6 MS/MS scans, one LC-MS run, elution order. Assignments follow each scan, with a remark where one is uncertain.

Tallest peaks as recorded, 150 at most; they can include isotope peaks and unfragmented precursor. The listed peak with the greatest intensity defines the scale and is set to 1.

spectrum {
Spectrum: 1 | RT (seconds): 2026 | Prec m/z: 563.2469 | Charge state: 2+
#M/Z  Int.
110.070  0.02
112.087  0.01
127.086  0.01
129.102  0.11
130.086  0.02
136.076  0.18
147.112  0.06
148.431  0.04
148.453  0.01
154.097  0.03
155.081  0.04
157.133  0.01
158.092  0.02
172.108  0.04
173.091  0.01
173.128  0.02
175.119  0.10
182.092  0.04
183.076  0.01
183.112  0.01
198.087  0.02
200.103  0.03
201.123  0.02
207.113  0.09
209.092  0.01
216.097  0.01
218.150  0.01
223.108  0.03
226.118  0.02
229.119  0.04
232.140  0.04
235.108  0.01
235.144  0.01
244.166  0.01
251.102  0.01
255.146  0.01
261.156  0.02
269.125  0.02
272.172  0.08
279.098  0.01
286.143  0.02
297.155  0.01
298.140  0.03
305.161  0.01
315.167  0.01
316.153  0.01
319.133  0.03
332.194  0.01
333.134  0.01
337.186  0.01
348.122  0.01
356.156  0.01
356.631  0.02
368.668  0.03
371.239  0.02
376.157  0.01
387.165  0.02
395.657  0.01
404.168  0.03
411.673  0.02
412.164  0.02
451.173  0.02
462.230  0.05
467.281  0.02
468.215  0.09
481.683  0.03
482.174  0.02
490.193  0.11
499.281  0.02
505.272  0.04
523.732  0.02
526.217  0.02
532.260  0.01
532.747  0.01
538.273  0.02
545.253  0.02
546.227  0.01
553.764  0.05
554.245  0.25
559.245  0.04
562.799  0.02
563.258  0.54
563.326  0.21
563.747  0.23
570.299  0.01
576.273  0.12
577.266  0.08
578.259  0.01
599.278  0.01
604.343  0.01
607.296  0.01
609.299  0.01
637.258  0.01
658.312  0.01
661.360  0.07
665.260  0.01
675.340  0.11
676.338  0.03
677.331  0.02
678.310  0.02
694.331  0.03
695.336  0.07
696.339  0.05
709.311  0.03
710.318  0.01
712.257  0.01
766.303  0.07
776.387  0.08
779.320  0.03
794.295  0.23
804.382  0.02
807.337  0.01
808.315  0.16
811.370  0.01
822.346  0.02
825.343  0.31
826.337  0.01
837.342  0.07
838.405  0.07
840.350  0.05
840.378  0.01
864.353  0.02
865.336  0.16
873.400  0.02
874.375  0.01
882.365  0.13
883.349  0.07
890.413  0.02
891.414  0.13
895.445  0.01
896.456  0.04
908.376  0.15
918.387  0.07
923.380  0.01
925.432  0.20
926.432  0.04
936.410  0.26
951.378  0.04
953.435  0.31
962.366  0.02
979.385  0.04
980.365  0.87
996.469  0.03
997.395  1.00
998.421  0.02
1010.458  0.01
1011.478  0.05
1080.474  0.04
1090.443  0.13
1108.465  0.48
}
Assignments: 147.112 y1 +K, 261.156 y2 +N, 332.194 y3 +A, 840.350 y8, 953.435 y9 +I, 286.143 b3 +GDI, 794.295 b8, 865.336 b9 +A, 979.385 b10 +N, 129.102 y1-18, 130.086 y1-17, 315.167 y3-17, 376.157 y7-18^2, 822.346 y8-18, 411.673 y8-18^2, 412.164 y8-17^2, 936.410 y9-17, 468.215 y9-18^2, 526.217 y10-17^2, 609.299 b7-18, 962.366 b10-17, 766.303 a8, 837.342 a9, 951.378 a10, 554.245 prec-18^2
Leading candidate: GDIAAQAEANK and a calcium ion in place of two protons (+37.947 Da), position not fixed by the fragments (good)

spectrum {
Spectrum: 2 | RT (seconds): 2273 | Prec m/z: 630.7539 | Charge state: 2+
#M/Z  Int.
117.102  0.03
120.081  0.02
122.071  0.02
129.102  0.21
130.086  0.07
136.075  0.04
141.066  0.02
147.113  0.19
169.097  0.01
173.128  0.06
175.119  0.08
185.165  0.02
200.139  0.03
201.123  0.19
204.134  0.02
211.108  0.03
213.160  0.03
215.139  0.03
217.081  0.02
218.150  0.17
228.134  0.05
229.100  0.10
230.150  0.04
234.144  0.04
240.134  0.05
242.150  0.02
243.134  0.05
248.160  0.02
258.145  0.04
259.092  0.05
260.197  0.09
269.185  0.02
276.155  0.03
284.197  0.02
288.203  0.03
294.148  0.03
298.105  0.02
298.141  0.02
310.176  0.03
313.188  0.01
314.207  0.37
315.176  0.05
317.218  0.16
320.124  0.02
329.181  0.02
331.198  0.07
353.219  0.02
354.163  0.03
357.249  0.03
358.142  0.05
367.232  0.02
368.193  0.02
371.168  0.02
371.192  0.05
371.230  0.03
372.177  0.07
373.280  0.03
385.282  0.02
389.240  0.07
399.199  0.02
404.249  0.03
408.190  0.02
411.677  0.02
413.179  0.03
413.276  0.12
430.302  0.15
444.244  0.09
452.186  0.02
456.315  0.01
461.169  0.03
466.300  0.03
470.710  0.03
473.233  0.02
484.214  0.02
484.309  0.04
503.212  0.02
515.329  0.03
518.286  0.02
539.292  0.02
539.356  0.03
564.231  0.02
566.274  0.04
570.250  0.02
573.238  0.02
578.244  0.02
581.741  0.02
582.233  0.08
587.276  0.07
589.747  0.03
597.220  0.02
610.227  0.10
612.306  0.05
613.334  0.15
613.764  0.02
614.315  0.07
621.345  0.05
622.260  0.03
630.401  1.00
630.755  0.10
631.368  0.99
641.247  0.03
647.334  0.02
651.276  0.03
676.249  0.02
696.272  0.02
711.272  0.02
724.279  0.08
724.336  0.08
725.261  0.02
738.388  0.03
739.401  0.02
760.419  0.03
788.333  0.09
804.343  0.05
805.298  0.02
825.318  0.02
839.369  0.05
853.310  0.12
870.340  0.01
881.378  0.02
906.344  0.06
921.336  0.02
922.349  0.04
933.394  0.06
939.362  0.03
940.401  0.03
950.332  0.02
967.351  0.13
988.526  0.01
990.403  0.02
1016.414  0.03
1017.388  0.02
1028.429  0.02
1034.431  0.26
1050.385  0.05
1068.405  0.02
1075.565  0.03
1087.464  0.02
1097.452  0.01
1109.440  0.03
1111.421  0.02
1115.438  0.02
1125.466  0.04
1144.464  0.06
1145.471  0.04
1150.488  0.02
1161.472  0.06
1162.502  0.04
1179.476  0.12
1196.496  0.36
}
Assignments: 147.113 y1 +K, 294.148 y2 +M[Oxidation], 408.190 y3 +N, 651.276 y5 +NE, 788.333 y6 +H, 452.186 y7^2 +D, 358.142 b3 +C[Pyro-carbamidomethyl]IT, 610.227 b5 +DH, 724.279 b6 +N, 853.310 b7 +E, 967.351 b8 +N, 129.102 y1-18, 130.086 y1-17, 230.150 y2-64, 473.233 y4-64, 587.276 y5-64, 724.336 y6-64, 950.332 b8-17, 1050.385 b9-64, 229.100 a2, 582.233 a5, 696.272 a6, 825.318 a7, 939.362 a8, 630.755 prec^2
Leading candidate: C[Pyro-carbamidomethyl]ITDHNENM[Oxidation]K (fair)

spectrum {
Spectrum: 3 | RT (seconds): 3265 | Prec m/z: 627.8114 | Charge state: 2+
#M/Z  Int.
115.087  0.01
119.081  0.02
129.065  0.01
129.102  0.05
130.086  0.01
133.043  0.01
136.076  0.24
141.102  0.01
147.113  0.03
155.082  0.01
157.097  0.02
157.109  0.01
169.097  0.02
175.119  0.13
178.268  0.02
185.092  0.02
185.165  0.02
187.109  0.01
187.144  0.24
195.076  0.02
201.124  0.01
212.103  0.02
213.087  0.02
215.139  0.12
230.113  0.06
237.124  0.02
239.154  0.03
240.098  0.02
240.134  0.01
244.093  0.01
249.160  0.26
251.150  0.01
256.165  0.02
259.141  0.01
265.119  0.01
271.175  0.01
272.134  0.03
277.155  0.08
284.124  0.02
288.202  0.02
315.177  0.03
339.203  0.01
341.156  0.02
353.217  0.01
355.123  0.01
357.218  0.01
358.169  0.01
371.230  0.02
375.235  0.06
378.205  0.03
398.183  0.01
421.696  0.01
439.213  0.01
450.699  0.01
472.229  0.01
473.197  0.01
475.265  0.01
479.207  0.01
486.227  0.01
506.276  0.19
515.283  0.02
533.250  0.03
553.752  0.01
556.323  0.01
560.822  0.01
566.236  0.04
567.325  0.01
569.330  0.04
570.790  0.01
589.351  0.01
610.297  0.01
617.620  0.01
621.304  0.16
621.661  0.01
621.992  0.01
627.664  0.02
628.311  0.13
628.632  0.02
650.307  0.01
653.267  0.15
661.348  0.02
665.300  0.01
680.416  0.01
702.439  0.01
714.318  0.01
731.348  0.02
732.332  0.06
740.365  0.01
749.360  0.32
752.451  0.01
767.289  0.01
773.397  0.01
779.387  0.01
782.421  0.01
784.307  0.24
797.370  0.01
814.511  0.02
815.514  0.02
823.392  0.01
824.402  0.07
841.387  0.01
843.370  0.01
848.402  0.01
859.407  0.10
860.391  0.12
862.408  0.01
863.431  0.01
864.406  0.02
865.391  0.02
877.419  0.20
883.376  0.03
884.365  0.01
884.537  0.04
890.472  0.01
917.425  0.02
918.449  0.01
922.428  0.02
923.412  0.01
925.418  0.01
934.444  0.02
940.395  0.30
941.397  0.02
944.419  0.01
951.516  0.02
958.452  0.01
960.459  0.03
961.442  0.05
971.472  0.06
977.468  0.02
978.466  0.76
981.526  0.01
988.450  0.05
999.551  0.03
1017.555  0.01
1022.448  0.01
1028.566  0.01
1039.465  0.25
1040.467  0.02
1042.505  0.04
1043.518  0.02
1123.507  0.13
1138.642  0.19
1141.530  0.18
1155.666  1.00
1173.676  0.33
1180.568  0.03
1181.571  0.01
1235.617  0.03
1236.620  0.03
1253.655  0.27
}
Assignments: 175.119 y1 +R, 288.202 y2 +I, 375.235 y3 +S, 506.276 y4 +M, 621.304 y5 +D, 877.419 y7 +QQ, 439.213 y7^2, 978.466 y8 +T, 1141.530 y9 +Y, 277.155 b2 +IY, 378.205 b3 +T, 157.109 y1-18, 271.175 y2-17, 859.407 y7-18, 860.391 y7-17, 960.459 y8-18, 961.442 y8-17, 259.141 b2-18, 249.160 a2, 201.124 internal-SI, 212.103 internal-TQ-18, 230.113 internal-TQ, 237.124 internal-YT-28, 244.093 internal-QD, 265.119 internal-YT, 473.197 internal-TQQD, 136.076 immonium Y
Leading candidate: IYTQQDMSIR (fair)

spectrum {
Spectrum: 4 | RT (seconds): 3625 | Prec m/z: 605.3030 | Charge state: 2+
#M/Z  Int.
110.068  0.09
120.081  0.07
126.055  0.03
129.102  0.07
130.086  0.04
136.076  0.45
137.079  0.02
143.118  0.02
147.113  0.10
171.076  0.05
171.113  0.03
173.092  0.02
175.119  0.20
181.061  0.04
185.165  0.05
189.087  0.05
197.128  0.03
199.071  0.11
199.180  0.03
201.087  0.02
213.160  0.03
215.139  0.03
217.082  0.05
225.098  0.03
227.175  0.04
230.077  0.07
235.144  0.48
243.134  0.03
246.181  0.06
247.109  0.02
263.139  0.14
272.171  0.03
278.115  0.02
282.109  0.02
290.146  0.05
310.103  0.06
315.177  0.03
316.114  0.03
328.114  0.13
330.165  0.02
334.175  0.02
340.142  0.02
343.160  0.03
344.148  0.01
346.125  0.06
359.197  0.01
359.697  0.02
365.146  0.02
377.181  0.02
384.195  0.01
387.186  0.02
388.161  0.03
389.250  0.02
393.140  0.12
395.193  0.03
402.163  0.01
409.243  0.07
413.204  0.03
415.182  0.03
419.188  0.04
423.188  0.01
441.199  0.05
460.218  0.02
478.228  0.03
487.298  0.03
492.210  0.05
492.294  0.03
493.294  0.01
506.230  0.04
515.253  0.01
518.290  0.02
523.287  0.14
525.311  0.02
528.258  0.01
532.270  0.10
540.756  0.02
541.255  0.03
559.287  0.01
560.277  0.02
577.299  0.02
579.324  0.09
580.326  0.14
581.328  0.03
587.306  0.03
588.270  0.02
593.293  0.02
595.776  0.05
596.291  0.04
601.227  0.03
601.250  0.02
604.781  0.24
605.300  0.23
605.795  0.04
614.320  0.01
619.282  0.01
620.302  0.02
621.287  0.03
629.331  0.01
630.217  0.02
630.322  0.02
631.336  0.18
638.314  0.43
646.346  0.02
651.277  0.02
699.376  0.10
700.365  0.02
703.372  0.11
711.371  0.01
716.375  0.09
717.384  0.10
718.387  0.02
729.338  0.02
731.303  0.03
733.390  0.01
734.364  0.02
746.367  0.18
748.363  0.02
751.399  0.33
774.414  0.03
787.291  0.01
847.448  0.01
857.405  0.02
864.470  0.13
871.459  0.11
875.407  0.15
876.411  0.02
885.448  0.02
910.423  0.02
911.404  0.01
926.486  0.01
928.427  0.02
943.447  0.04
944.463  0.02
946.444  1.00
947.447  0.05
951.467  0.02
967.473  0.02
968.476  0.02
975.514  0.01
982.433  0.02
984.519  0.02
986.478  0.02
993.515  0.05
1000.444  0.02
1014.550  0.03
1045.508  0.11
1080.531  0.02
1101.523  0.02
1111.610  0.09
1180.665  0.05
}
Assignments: 147.113 y1 +K, 246.181 y2 +V, 409.243 y3 +Y, 523.287 y4 +N, 638.314 y5 +N[Deamidated], 751.399 y6 +L, 217.082 b2 +ES, 346.125 b3 +E, 129.102 y1-18, 130.086 y1-17, 621.287 y5-17, 734.364 y6-17, 847.448 y7-17, 975.514 y8-18, 532.270 y9-17^2, 199.071 b2-18, 328.114 b3-18, 441.199 b4-18, 189.087 a2, 605.300 prec^2, 330.165 internal-SEL, 343.160 internal-LN[Deamidated]N, 377.181 internal-NYV, 393.140 internal-N[Deamidated]NY, 492.210 internal-N[Deamidated]NYV, 136.076 immonium Y, 137.079 immonium Y 13C
Leading candidate: ESELLN[Deamidated]NYVK (good)
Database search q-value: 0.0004

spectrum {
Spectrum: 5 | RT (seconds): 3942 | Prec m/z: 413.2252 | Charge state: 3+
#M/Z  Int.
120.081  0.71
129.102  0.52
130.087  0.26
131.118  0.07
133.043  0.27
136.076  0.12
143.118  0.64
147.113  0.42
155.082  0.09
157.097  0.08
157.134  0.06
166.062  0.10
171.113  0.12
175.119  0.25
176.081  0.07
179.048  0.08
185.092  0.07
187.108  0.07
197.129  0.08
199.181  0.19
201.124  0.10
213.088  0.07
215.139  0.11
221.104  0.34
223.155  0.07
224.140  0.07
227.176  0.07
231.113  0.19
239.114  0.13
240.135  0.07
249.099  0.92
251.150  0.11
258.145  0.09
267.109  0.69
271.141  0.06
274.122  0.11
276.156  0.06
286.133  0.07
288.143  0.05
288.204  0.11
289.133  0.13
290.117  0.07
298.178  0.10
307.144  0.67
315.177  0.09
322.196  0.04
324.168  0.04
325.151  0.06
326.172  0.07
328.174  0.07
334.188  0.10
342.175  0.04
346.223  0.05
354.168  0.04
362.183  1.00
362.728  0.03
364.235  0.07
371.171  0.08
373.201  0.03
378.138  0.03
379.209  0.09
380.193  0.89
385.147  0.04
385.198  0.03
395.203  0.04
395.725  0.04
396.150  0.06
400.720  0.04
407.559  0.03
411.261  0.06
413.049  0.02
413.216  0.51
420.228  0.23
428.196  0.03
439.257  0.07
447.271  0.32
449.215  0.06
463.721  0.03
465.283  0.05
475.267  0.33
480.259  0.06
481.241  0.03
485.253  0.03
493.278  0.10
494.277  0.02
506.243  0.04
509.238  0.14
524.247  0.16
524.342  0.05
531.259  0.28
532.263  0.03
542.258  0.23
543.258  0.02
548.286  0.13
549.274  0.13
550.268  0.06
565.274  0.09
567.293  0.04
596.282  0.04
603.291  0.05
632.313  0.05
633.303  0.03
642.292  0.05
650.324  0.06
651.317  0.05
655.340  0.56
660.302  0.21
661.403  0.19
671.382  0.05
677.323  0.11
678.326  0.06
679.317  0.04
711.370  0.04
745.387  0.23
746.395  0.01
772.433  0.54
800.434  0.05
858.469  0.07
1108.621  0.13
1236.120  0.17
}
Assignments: no ion series assigned
Leading candidate: unknown

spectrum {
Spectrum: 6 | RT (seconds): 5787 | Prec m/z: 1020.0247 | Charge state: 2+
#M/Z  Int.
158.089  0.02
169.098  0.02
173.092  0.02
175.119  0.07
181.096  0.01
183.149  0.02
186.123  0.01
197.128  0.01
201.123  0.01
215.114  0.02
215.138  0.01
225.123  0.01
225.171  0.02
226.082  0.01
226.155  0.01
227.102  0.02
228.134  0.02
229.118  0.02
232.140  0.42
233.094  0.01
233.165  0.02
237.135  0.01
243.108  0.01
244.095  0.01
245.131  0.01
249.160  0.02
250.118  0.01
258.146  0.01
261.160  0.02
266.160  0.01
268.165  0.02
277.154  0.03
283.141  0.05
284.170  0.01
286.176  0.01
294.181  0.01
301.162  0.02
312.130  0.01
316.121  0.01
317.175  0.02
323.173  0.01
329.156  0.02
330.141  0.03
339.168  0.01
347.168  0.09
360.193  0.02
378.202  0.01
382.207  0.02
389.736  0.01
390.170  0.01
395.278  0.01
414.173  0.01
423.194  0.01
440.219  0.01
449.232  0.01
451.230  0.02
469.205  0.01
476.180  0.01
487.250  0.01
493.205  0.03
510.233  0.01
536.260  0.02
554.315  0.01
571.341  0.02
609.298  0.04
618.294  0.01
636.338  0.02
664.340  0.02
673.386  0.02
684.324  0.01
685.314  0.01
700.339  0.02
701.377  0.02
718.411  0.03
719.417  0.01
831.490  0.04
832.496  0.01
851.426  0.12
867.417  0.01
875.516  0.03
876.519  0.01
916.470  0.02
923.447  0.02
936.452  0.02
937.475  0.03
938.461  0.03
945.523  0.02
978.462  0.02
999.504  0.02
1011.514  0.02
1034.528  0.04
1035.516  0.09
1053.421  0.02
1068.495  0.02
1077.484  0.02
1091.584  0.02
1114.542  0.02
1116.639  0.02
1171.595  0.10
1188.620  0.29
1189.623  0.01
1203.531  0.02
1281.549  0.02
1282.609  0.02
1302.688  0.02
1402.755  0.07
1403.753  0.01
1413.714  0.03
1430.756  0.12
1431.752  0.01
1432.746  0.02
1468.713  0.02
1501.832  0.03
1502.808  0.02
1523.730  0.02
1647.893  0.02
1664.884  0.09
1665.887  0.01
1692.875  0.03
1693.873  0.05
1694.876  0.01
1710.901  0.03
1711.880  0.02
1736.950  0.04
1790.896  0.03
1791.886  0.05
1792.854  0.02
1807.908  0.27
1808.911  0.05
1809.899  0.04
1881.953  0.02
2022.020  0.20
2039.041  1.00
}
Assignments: 175.119 y1 +R, 232.140 y2 +G, 347.168 y3 +N[Deamidated], 510.233 y4 +Y, 609.298 y5 +V, 851.426 y7 +LE, 1468.713 y12, 571.341 b5, 718.411 b6 +F, 831.490 b7 +I, 945.523 b8 +N, 1188.620 b10 +QD, 1430.756 b12 +LE, 1692.875 b14 +VY, 1807.908 b15 +N[Deamidated], 158.089 y1-17, 215.114 y2-17, 329.156 y3-18, 330.141 y3-17, 493.205 y4-17, 1077.484 y9-17, 554.315 b5-17, 701.377 b6-17, 1171.595 b10-17, 1413.714 b12-17, 1790.896 b15-17, 1402.755 a12, 1664.884 a14, 1011.514 prec-17^2, 2039.041 prec, 719.417 b6 13C, 832.496 b7 13C, 1189.623 b10 13C, 1403.753 a12 13C, 1431.752 b12 13C, 1665.887 a14 13C, 1693.873 b14 13C, 1694.876 b14 13C2, 1791.886 b15-17 13C, 1808.911 b15 13C
Leading candidate: RLGIMFINQDLEVYN[Deamidated]GR (firm)
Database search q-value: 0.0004

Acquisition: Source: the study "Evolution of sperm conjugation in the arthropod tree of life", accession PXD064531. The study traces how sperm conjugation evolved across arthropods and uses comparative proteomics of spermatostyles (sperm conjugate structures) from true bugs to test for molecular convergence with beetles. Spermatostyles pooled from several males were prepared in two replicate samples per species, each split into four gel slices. Recorded for this sample: organism: Cuerna striata; material: spermatostyles (pooled from several males); extract: SDS-PAGE gel slice, in-gel tryptic digest; fraction: gel slice 2. Peptides were generated by digestion with trypsin. The instrument in this experiment was Orbitrap Fusion Lumos.